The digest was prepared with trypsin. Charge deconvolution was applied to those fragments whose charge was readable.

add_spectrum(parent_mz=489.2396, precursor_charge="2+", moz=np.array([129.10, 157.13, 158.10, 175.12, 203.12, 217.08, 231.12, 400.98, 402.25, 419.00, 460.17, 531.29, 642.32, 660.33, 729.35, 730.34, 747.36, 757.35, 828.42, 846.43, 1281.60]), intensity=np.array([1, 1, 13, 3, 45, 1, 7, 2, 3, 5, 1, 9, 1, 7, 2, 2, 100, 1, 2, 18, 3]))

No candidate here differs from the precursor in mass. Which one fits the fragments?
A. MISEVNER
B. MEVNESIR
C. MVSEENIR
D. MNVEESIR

MVSEENIR, option C. In terms of matched b and y ions, the counts are 2 for A, 2 for B, 7 for C and 2 for D.

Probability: 99%
Peak assignments: 175.12 y1; 402.25 y3; 531.29 y4; 660.33 y5; 747.36 y6; 846.43 y7; 231.12 b2; 642.32 y5-H2O; 729.35 y6-H2O; 730.34 y6-NH3; 828.42 y7-H2O; 203.12 a2; 217.08 internal SE; 460.17 internal SEEN